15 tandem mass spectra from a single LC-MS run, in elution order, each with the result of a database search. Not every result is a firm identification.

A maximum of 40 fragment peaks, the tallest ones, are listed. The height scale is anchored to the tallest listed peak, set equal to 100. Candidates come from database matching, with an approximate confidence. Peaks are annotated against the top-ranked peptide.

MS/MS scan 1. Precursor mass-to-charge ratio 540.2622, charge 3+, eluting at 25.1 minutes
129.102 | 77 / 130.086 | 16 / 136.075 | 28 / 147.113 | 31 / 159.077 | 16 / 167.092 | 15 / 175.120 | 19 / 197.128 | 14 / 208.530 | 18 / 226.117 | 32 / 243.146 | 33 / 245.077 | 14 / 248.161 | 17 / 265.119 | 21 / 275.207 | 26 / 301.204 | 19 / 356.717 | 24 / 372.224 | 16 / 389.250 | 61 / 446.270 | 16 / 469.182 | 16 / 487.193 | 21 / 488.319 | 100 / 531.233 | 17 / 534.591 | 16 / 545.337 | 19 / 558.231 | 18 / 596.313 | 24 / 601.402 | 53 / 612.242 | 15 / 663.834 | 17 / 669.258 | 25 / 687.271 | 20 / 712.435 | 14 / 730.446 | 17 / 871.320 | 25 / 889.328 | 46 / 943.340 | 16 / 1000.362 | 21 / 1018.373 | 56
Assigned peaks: 147.113 y(1), 275.207 y(2), 389.250 y(3), 488.319 y(4), 601.402 y(5), 301.204 y(5)++, 730.446 y(6), 487.193 b(3), 558.231 b(4), 687.271 b(5), 889.328 b(7), 1018.373 b(8), 129.102 y(1)-H2O, 130.086 y(1)-NH3, 372.224 y(3)-NH3, 712.435 y(6)-H2O, 356.717 y(6)-H2O++, 469.182 b(3)-H2O, 669.258 b(5)-H2O, 871.320 b(7)-H2O, 1000.362 b(8)-H2O, 159.077 a(1), 534.591 parent-NH3+++, 243.146 int(NK), 245.077 int(DE), 136.075 Y immonium
Interpretation: [Carbamidomethyl]-EYHAESDELVNKK (confidence 45%); EYH[Carbamidomethyl]AESDELVNKK (confidence 30%); another sequence or form (confidence 25%)

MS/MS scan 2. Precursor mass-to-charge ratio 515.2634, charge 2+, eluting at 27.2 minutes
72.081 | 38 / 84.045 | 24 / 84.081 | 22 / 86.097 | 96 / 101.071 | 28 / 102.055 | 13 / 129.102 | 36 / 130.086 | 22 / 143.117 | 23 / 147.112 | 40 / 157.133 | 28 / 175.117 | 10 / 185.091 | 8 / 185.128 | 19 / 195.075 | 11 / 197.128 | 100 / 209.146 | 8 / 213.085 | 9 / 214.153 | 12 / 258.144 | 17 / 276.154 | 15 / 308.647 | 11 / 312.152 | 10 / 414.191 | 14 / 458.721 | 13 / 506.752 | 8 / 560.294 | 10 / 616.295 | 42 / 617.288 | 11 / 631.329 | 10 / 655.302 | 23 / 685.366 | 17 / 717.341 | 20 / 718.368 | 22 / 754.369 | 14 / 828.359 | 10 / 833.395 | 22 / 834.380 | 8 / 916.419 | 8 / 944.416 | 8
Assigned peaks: 147.112 y(1), 616.295 y(5), 308.647 y(5)++, 717.341 y(6), 458.721 y(8)++, 185.128 b(2), 129.102 y(1)-H2O, 130.086 y(1)-NH3, 828.359 y(7)-NH3, 414.191 y(7)-H2O++, 157.133 a(2), 506.752 parent-NH3++, 84.045 E-H2O immonium, 84.081 K-NH3 immonium, 86.097 L/I immonium, 101.071 Q immonium, 102.055 E immonium
Interpretation: LAQTPD[Carbamidomethyl]EAK (confidence 35%); LAQTPDE[Carbamidomethyl]AK (confidence 35%); another sequence or form (confidence 30%)

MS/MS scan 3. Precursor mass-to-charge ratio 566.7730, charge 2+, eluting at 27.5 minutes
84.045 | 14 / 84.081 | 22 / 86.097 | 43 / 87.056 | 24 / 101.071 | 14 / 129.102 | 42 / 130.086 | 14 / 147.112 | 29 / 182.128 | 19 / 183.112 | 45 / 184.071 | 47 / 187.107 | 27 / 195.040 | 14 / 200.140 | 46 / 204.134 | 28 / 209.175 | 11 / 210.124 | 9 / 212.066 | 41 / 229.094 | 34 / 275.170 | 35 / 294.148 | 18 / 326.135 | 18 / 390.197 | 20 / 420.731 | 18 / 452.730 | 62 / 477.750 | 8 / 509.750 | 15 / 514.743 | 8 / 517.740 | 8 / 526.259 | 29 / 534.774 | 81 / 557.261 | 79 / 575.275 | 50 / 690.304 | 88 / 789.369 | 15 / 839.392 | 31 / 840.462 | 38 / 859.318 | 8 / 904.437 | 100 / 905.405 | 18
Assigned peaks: 147.112 y(1), 204.134 y(2), 275.170 y(3), 390.197 y(4), 575.275 y(6), 690.304 y(7), 789.369 y(8), 557.261 b(5), 129.102 y(1)-H2O, 130.086 y(1)-NH3, 187.107 y(2)-NH3, 210.124 b(2)-H2O, 326.135 b(3)-NH3, 101.071 a(1), 200.140 a(2), 84.045 Q-NH3 immonium, 84.081 K-NH3 immonium
Interpretation: QVDVDGQDAGK via the M+1 peak (confidence 90%)
Formula: C45H74N14O20 | Explained intensity: 43% | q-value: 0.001 | Protein: Glycine/betaine ABC transporter periplasmic protein (RAM_00500, A0A9R0U556) | Position in protein: 296-306

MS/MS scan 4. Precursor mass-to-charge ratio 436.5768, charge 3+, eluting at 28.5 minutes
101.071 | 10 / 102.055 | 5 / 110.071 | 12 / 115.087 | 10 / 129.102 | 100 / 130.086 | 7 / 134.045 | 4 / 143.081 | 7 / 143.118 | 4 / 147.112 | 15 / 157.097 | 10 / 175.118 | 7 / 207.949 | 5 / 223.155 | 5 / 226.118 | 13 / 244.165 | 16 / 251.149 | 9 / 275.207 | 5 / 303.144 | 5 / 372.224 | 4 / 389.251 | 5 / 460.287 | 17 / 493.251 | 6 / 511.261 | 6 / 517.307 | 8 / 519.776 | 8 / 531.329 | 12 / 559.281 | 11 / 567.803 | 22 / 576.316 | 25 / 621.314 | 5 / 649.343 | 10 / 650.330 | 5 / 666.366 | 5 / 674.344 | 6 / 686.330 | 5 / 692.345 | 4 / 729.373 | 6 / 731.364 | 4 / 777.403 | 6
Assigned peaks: 147.112 y(1), 275.207 y(2), 389.251 y(3), 460.287 y(4), 531.329 y(5), 519.776 y(9)++, 576.316 y(10)++, 157.097 b(2), 649.343 b(6), 777.403 b(7), 130.086 y(1)-NH3, 372.224 y(3)-NH3, 511.261 y(9)-NH3++, 567.803 y(10)-NH3++, 129.102 a(2), 115.087 int(AA-CO), 143.081 int(AA), 493.251 int(IH[Carbamidomethyl]AN), 101.071 Q immonium, 110.071 H immonium
Interpretation: GVIH[Carbamidomethyl]ANQAANKK (confidence 70%); another sequence or form (confidence 30%)

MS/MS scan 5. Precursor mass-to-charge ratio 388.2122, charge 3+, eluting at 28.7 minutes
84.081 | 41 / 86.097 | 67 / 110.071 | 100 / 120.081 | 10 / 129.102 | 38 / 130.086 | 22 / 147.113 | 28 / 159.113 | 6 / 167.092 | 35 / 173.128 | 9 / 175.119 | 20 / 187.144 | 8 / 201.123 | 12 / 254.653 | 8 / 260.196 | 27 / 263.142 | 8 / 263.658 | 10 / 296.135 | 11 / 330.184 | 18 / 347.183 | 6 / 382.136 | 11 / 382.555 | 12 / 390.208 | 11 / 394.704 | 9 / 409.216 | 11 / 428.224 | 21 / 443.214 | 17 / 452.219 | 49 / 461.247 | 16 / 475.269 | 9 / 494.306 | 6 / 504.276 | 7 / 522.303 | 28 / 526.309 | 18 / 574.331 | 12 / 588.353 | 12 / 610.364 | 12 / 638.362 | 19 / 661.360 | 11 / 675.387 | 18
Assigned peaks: 147.113 y(1), 260.196 y(2), 296.135 b(2), 409.216 b(3), 522.303 b(4), 330.184 b(5)++, 394.704 b(6)++, 452.219 b(7)++, 129.102 y(1)-H2O, 130.086 y(1)-NH3, 443.214 b(7)-H2O++, 167.092 a(1), 494.306 a(4), 382.136 int(HED), 84.081 K-NH3 immonium, 86.097 L/I immonium, 110.071 H immonium
Interpretation: H[Carbamidomethyl]TLLHEDLK (confidence 55%); [Carbamidomethyl]-HTLLHEDLK (confidence 20%); another sequence or form (confidence 25%)

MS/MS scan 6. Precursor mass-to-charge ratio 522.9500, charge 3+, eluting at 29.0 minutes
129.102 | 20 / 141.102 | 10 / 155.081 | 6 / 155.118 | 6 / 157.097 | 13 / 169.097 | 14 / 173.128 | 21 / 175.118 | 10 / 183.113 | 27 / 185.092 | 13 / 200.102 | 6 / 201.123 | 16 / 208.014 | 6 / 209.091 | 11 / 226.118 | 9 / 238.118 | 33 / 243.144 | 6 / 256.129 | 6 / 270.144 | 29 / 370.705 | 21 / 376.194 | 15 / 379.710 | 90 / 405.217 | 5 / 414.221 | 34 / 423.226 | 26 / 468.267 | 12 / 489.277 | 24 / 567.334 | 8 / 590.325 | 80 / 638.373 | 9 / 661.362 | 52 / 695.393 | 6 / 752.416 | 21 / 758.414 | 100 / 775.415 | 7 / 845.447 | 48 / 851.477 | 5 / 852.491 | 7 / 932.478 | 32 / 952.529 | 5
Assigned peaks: 175.118 y(1), 468.267 y(3), 567.334 y(4), 638.373 y(5), 752.416 y(6), 851.477 y(7), 952.529 y(8), 243.144 b(2), 226.118 b(2)-NH3
Interpretation: NKDGSLTVNAVH[Carbamidomethyl]VR (confidence 40%); another sequence or form (confidence 60%)

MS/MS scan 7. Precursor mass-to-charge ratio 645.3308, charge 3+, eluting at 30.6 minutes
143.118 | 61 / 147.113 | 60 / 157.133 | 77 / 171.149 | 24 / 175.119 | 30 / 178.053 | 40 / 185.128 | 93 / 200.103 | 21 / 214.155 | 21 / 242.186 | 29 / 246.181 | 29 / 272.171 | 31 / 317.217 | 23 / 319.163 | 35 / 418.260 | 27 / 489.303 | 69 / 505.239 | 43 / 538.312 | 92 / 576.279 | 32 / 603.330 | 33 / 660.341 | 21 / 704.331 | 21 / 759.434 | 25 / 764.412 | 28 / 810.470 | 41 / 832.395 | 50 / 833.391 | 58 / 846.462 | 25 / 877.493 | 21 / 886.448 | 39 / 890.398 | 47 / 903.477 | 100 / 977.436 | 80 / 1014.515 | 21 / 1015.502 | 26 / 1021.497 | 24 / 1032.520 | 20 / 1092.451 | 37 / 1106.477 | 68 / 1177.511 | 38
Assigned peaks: 147.113 y(1), 246.181 y(2), 317.217 y(3), 418.260 y(4), 489.303 y(5), 759.434 y(8), 846.462 y(9), 903.477 y(10), 603.330 b(6), 660.341 b(7), 832.395 b(9), 1014.515 y(11)-NH3
Interpretation: KFNGGVGN[Deamidated]GAQGSNGVATAVK (confidence 70%); KFN[Deamidated]GGVGNGAQGSNGVATAVK (confidence 20%)
Protein: Phosphate-binding protein (RAM_46195, A0A9R0P7J7) | Position in protein: 224-244

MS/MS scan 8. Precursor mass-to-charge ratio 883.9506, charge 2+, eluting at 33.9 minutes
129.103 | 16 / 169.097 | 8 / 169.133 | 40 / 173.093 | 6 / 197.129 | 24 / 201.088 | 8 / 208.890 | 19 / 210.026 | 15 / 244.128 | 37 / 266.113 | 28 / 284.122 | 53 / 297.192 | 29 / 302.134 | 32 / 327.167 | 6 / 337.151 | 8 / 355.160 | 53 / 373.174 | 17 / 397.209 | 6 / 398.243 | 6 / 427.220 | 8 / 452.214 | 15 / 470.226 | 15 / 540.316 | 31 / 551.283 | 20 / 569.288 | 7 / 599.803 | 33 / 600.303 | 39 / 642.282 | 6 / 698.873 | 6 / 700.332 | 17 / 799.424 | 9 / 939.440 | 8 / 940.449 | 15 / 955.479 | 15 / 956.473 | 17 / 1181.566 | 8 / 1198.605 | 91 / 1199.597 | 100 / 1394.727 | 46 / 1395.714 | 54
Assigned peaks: 244.128 y(3), 540.316 y(6), 799.424 y(9), 551.283 y(12)++, 1198.605 y(13), 599.803 y(13)++, 1394.727 y(15), 201.088 b(2), 302.134 b(3), 373.174 b(4), 470.226 b(5), 569.288 b(6), 1181.566 y(13)-NH3, 284.122 b(3)-H2O, 355.160 b(4)-H2O, 452.214 b(5)-H2O, 173.093 a(2), 169.097 int(AP), 169.133 int(PV-CO), 197.129 int(PV), 297.192 int(PAK), 398.243 int(TPAK), 600.303 y(13)++ 13C
Interpretation: EATAPVPSTNGTTPAKPAG (confidence 99%)
Formula: C75H123N21O28 | Explained intensity: 65% | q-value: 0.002 | Protein: Uncharacterized protein (RAM_00120, A0A9R0U4C7) | Position in protein: 33-51

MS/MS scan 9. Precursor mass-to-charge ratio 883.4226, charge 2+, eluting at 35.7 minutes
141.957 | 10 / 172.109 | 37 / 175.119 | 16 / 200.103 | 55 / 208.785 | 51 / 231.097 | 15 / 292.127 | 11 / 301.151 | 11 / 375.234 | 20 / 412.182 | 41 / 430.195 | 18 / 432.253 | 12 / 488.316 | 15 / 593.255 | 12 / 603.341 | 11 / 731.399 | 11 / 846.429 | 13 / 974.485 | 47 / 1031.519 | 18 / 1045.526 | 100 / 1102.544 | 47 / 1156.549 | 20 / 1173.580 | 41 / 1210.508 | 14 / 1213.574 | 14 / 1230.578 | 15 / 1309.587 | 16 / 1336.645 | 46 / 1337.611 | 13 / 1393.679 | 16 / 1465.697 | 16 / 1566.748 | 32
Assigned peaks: 175.119 y(1), 375.234 y(3), 488.316 y(4), 603.341 y(5), 731.399 y(6), 846.429 y(7), 974.485 y(8), 1045.526 y(9), 1173.580 y(10), 1336.645 y(11), 1465.697 y(12), 1566.748 y(13), 200.103 b(2), 301.151 b(3), 430.195 b(4), 593.255 b(5), 1156.549 y(10)-NH3, 412.182 b(4)-H2O, 172.109 a(2), 231.097 int(TE), 292.127 int(YQ)
Interpretation: [Carbamidomethyl]-AATEYQAQDQDLSLR (confidence 70%); another sequence or form (confidence 30%)

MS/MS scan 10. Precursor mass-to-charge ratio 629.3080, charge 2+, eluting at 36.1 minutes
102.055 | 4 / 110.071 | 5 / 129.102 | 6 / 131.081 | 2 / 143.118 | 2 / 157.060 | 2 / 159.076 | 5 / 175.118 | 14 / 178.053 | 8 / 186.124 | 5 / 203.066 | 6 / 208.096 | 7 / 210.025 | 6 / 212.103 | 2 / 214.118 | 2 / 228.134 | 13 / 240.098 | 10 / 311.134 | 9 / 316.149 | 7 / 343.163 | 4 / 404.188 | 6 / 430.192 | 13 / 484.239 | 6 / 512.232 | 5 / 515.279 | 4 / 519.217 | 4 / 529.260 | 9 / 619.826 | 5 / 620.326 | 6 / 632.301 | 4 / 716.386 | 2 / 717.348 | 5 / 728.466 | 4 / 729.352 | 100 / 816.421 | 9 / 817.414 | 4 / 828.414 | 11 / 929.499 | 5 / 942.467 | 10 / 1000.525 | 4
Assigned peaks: 175.118 y(1), 404.188 y(3), 519.217 y(4), 632.301 y(5), 729.352 y(6), 828.414 y(7), 942.467 y(8), 203.066 b(2), 316.149 b(3), 430.192 b(4), 529.260 b(5), 512.232 b(5)-NH3, 186.124 int(NV-CO), 214.118 int(NV), 228.134 int(LN), 343.163 int(DLN)
Interpretation: SDLNVPLDGD[Carbamidomethyl]R (confidence 70%); another sequence or form (confidence 30%)

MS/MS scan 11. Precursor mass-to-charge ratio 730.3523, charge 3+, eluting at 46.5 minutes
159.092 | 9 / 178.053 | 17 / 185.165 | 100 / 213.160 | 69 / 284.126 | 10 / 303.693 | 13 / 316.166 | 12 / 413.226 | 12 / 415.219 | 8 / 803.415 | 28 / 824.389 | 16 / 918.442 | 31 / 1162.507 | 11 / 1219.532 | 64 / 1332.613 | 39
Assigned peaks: 413.226 y(3), 803.415 y(7), 918.442 y(8), 1162.507 y(10), 1219.532 y(11), 1332.613 y(12), 824.389 y(15)++, 213.160 b(2), 185.165 a(2), 284.126 int(DPA), 316.166 int(PAF)
Interpretation: VIVDDPAFIGDEN[Deamidated]GFSVHTR (confidence 90%)
Formula: C97H145N25O33 | Explained intensity: 89% | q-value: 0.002 | Protein: Biotin-dependent acyl-coenzyme A carboxylase alpha3 subunit (RAM_04760, A0A9R0U6B7) | Position in protein: 434-453

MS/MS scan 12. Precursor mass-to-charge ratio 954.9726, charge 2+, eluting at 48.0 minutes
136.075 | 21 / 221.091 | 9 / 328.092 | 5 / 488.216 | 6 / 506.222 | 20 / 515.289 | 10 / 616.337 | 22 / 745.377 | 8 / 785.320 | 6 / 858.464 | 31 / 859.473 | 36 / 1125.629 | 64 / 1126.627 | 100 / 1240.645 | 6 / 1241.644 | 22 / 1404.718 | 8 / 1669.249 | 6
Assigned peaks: 515.289 y(5), 616.337 y(6), 745.377 y(7), 858.464 y(8), 1125.629 y(11), 1240.645 y(12), 221.091 b(2), 506.222 b(5), 488.216 b(5)-H2O, 136.075 Y immonium
Interpretation: YGLGDYDPAVLETPAATR (confidence 90%)
Formula: C85H129N21O29 | Explained intensity: 52% | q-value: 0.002 | Protein: Methyltransferase (RAM_16485, A0A9R0NWE2) | Position in protein: 43-60

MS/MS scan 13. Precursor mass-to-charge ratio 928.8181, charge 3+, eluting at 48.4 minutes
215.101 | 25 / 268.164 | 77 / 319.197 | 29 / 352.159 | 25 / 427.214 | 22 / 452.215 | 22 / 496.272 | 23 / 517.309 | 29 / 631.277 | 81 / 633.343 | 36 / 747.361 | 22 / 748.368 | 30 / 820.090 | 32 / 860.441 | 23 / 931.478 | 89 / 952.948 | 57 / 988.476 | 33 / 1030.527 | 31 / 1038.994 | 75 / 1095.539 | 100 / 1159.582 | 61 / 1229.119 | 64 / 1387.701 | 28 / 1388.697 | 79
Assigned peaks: 319.197 y(3), 952.948 y(19)++, 988.476 y(20)++, 1038.994 y(21)++, 1095.539 y(22)++, 1229.119 y(25)++, 215.101 b(2), 268.164 int(LPG)
Interpretation: VDLPGILTAGAINTEAKQDEN[Deamidated]SGAVTAK (confidence 80%); VDLPGILTAGAIN[Deamidated]TEAKQDENSGAVTAK (confidence 5%); another sequence or form (confidence 15%)
Protein: Secreted protein (RAM_03835, A0A9R0NRF1) | Position in protein: 72-99

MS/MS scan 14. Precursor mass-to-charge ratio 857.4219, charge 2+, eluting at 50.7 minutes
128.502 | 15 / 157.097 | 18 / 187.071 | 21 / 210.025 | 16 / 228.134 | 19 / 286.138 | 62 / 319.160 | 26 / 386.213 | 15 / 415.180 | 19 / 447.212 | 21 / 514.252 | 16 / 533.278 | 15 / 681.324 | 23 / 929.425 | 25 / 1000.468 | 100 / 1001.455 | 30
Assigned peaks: 319.160 y(3), 447.212 y(4), 681.324 y(6), 929.425 y(8), 1000.468 y(9), 157.097 b(2), 286.138 b(3), 514.252 b(5), 187.071 int(GE), 415.180 int(GELD)
Interpretation: VGELDSIATFSFQN[Deamidated]GK (confidence 90%)
Formula: C76H116N18O27 | Explained intensity: 75% | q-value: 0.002 | Protein: 3-amino-5-hydroxybenzoate synthase (rifK, O52552) | Position in protein: 173-188

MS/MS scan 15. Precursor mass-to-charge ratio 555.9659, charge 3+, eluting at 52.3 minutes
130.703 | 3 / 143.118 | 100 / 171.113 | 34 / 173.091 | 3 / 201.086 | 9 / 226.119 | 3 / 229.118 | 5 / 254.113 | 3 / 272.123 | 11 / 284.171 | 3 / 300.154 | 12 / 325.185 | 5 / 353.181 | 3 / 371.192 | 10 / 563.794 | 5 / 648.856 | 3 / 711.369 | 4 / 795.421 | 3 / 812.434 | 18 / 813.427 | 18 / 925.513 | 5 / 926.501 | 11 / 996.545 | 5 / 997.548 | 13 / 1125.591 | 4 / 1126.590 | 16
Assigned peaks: 284.171 y(2), 711.369 y(5), 812.434 y(6), 925.513 y(7), 996.545 y(8), 1125.591 y(9), 171.113 b(2), 300.154 b(3), 371.192 b(4), 353.181 b(4)-H2O, 143.118 a(2), 173.091 int(EA-CO), 201.086 int(EA), 229.118 int(VE), 254.113 int(EAA-H2O), 272.123 int(EAA)
Interpretation: GIEAAVEAITE[Carbamidomethyl]QLHK (confidence 65%); another sequence or form (confidence 35%)

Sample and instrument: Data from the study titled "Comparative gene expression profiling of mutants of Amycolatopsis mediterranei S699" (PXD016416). Sample from Amycolatopsis mediterranei S699. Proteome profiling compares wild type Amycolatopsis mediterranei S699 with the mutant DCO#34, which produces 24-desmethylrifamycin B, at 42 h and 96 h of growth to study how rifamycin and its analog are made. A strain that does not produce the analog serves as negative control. Recorded for this sample: material: cells. Digestion enzyme: trypsin. Tandem mass spectra were obtained on Q Exactive.